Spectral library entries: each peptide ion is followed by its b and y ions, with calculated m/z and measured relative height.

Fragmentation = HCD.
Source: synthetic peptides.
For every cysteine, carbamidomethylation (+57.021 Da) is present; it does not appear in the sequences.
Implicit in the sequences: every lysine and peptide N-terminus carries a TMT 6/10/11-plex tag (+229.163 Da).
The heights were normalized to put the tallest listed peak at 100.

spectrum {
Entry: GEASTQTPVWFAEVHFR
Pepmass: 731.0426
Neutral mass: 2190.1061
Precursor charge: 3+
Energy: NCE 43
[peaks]
<p m="175.119" h="76"/> = y1
<p m="287.192" h="15"/> = b1
<p m="322.187" h="26"/> = y2
<p m="416.234" h="70"/> = b2
<p m="459.246" h="21"/> = y3
<p m="487.271" h="60"/> = b3
<p m="558.315" h="45"/> = y4
<p m="574.303" h="100"/> = b4
<p m="644.335" h="19"/> = y10²⁺
<p m="675.351" h="73"/> = b5
<p m="687.357" h="21"/> = y5
<p m="758.394" h="59"/> = y6
<p m="803.410" h="74"/> = b6
<p m="904.457" h="42"/> = b7
<p m="905.463" h="72"/> = y7
<p m="1091.542" h="57"/> = y8
<p m="1190.611" h="21"/> = y9
<p m="1287.663" h="38"/> = y10
}

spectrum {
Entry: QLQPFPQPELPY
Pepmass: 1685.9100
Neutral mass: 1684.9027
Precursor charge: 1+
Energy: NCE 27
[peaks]
<p m="358.229" h="4"/> = b1
<p m="471.313" h="5"/> = b2
<p m="599.371" h="51"/> = b3
<p m="618.313" h="8"/> = y5
<p m="696.424" h="5"/> = b4
<p m="843.493" h="89"/> = b5
<p m="1068.604" h="90"/> = b7
<p m="1087.546" h="59"/> = y9
<p m="1215.604" h="10"/> = y10
<p m="1294.699" h="33"/> = b9
<p m="1328.688" h="6"/> = y11
<p m="1407.783" h="100"/> = b10
<p m="1504.836" h="3"/> = b11
}

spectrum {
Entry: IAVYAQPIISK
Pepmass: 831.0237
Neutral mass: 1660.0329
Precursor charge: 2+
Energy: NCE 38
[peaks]
<p m="343.254" h="58"/> = b1
<p m="376.276" h="30"/> = y1
<p m="414.291" h="100"/> = b2
<p m="463.308" h="56"/> = y2
<p m="513.360" h="85"/> = b3
<p m="576.392" h="37"/> = y3
<p m="676.423" h="53"/> = b4
<p m="689.476" h="5"/> = y4
<p m="747.460" h="38"/> = b5
<p m="786.529" h="81"/> = y5
<p m="875.519" h="38"/> = b6
<p m="914.587" h="8"/> = y6
<p m="972.572" h="1"/> = b7
<p m="985.624" h="9"/> = y7
<p m="1085.656" h="5"/> = b8
<p m="1148.688" h="8"/> = y8
<p m="1198.740" h="2"/> = b9
<p m="1247.756" h="2"/> = y9
<p m="1318.793" h="4"/> = y10
}

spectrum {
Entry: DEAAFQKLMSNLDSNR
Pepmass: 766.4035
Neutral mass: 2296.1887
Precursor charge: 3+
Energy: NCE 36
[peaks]
<p m="175.119" h="27"/> = y1
<p m="289.162" h="4"/> = y2
<p m="345.197" h="23"/> = b1
<p m="376.194" h="100"/> = y3
<p m="474.240" h="21"/> = b2
<p m="491.221" h="7"/> = y4
<p m="545.277" h="16"/> = b3
<p m="604.305" h="4"/> = y5
<p m="616.314" h="25"/> = b4
<p m="624.853" h="41"/> = b7²⁺
<p m="681.395" h="34"/> = b8²⁺
<p m="703.885" h="6"/> = y10²⁺
<p m="718.348" h="6"/> = y6
<p m="746.915" h="25"/> = b9²⁺
<p m="763.382" h="13"/> = b5
<p m="767.914" h="7"/> = y11²⁺
<p m="790.431" h="10"/> = b10²⁺
<p m="805.380" h="13"/> = y7
<p m="841.448" h="7"/> = y12²⁺
<p m="847.453" h="19"/> = b11²⁺
<p m="876.967" h="6"/> = y13²⁺
<p m="891.441" h="8"/> = b6
<p m="903.995" h="8"/> = b12²⁺
<p m="912.485" h="11"/> = y14²⁺
<p m="936.420" h="13"/> = y8
<p m="961.508" h="40"/> = b13²⁺
<p m="977.007" h="11"/> = y15²⁺
<p m="1005.024" h="2"/> = b14²⁺
<p m="1049.504" h="10"/> = y9
<p m="1062.046" h="15"/> = b15²⁺
}

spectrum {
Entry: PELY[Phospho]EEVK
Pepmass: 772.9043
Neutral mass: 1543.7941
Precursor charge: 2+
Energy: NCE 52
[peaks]
<p m="327.223" h="5"/> = b1
<p m="376.276" h="39"/> = y1
<p m="456.266" h="100"/> = b2
<p m="475.344" h="11"/> = y2
<p m="569.350" h="27"/> = b3
<p m="604.387" h="5"/> = y3
<p m="733.429" h="4"/> = y4
<p m="812.379" h="4"/> = b4
<p m="941.422" h="4"/> = b5
}

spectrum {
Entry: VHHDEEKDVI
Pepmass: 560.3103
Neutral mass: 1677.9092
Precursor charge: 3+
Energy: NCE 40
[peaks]
<p m="132.102" h="2"/> = y1
<p m="233.652" h="2"/> = b2²⁺
<p m="302.182" h="16"/> = b3²⁺
<p m="329.239" h="47"/> = b1
<p m="359.695" h="62"/> = b4²⁺
<p m="424.217" h="20"/> = b5²⁺
<p m="466.298" h="100"/> = b2
<p m="488.738" h="10"/> = b6²⁺
<p m="603.356" h="6"/> = b3
<p m="607.317" h="2"/> = y8²⁺
<p m="703.455" h="4"/> = y4
<p m="718.383" h="4"/> = b4
<p m="724.880" h="7"/> = b8²⁺
<p m="832.498" h="6"/> = y5
<p m="961.540" h="9"/> = y6
<p m="1076.567" h="8"/> = y7
}

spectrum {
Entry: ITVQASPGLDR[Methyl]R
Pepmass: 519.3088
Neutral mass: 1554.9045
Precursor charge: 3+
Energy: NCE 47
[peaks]
<p m="173.121" h="36"/> = y2²⁺
<p m="175.119" h="41"/> = y1
<p m="230.635" h="2"/> = y3²⁺
<p m="287.177" h="5"/> = y4²⁺
<p m="343.254" h="43"/> = b1
<p m="345.236" h="11"/> = y2
<p m="364.214" h="12"/> = y6²⁺
<p m="407.730" h="3"/> = y7²⁺
<p m="443.249" h="3"/> = y8²⁺
<p m="444.302" h="100"/> = b2
<p m="507.278" h="1"/> = y9²⁺
<p m="543.370" h="67"/> = b3
<p m="556.812" h="1"/> = y10²⁺
<p m="607.336" h="2"/> = y11²⁺
<p m="630.368" h="2"/> = y5
<p m="671.429" h="36"/> = b4
<p m="727.421" h="2"/> = y6
<p m="742.466" h="8"/> = b5
<p m="829.498" h="3"/> = b6
}

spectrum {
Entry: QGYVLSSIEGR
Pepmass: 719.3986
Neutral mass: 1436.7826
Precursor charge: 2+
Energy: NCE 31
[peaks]
<p m="175.119" h="31"/> = y1
<p m="232.140" h="100"/> = y2
<p m="358.229" h="54"/> = b1
<p m="415.250" h="18"/> = b2
<p m="578.314" h="36"/> = b3
<p m="648.331" h="25"/> = y6
<p m="677.382" h="50"/> = b4
<p m="761.415" h="21"/> = y7
<p m="790.466" h="35"/> = b5
<p m="860.484" h="20"/> = y8
<p m="877.498" h="16"/> = b6
<p m="964.530" h="28"/> = b7
<p m="1023.547" h="16"/> = y9
<p m="1077.614" h="15"/> = b8
<p m="1080.568" h="78"/> = y10
<p m="1206.657" h="73"/> = b9
<p m="1263.678" h="19"/> = b10
}

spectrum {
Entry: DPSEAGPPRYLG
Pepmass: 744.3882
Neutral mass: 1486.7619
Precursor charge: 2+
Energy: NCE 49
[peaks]
<p m="189.123" h="3"/> = y2
<p m="345.197" h="100"/> = b1
<p m="352.187" h="1"/> = y3
<p m="442.250" h="5"/> = b2
<p m="508.288" h="2"/> = y4
<p m="529.282" h="12"/> = b3
<p m="605.341" h="4"/> = y5
<p m="658.325" h="35"/> = b4
<p m="702.393" h="8"/> = y6
<p m="729.362" h="14"/> = b5
<p m="759.415" h="5"/> = y7
<p m="786.383" h="21"/> = b6
<p m="830.452" h="10"/> = y8
<p m="1046.526" h="1"/> = y10
<p m="1143.579" h="9"/> = y11
}

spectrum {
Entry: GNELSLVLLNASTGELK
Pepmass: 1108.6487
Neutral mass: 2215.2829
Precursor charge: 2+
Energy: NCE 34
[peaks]
<p m="287.192" h="7"/> = b1
<p m="376.276" h="61"/> = y1
<p m="401.235" h="11"/> = b2
<p m="489.360" h="43"/> = y2
<p m="530.277" h="50"/> = b3
<p m="618.402" h="8"/> = y3
<p m="643.361" h="48"/> = b4
<p m="675.424" h="28"/> = y4
<p m="730.393" h="46"/> = b5
<p m="776.472" h="22"/> = y5
<p m="843.477" h="70"/> = b6
<p m="863.504" h="32"/> = y6
<p m="934.541" h="29"/> = y7
<p m="942.546" h="100"/> = b7
<p m="1048.584" h="56"/> = y8
<p m="1055.630" h="65"/> = b8
<p m="1161.668" h="42"/> = y9
<p m="1168.714" h="37"/> = b9
<p m="1274.752" h="54"/> = y10
<p m="1282.757" h="17"/> = b10
<p m="1353.794" h="14"/> = b11
<p m="1373.820" h="23"/> = y11
<p m="1440.826" h="4"/> = b12
<p m="1486.904" h="7"/> = y12
<p m="1541.874" h="1"/> = b13
<p m="1573.936" h="13"/> = y13
<p m="1687.020" h="5"/> = y14
<p m="1727.938" h="4"/> = b15
<p m="1841.022" h="3"/> = b16
}

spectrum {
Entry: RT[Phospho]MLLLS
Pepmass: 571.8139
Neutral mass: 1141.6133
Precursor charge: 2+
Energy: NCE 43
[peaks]
<p m="106.050" h="20"/> = y1
<p m="219.134" h="40"/> = y2
<p m="386.271" h="28"/> = b1
<p m="406.209" h="100"/> = b4²⁺
<p m="462.751" h="28"/> = b5²⁺
<p m="698.326" h="8"/> = b3
<p m="811.410" h="20"/> = b4
}

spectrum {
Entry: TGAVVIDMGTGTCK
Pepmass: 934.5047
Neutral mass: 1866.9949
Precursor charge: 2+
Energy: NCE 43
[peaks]
<p m="331.218" h="19"/> = b1
<p m="376.276" h="23"/> = y1
<p m="388.239" h="35"/> = b2
<p m="459.276" h="100"/> = b3
<p m="536.306" h="17"/> = y2
<p m="558.345" h="86"/> = b4
<p m="637.354" h="8"/> = y3
<p m="657.413" h="35"/> = b5
<p m="694.376" h="18"/> = y4
<p m="770.497" h="9"/> = b6
<p m="795.423" h="7"/> = y5
<p m="852.445" h="13"/> = y6
<p m="885.524" h="31"/> = b7
<p m="983.485" h="15"/> = y7
<p m="1016.565" h="3"/> = b8
<p m="1073.586" h="4"/> = b9
<p m="1098.512" h="8"/> = y8
<p m="1211.596" h="5"/> = y9
<p m="1310.665" h="2"/> = y10
}

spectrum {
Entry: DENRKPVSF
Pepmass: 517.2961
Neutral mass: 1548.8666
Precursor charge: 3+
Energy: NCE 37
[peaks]
<p m="166.086" h="24"/> = y1
<p m="253.118" h="31"/> = y2
<p m="345.197" h="81"/> = b1
<p m="372.696" h="34"/> = b4²⁺
<p m="449.239" h="21"/> = y4
<p m="474.240" h="90"/> = b2
<p m="538.824" h="100"/> = y7²⁺
<p m="551.324" h="9"/> = b5²⁺
<p m="588.283" h="18"/> = b3
<p m="603.346" h="76"/> = y8²⁺
<p m="649.385" h="9"/> = b7²⁺
<p m="744.384" h="24"/> = b4
<p m="806.497" h="18"/> = y5
}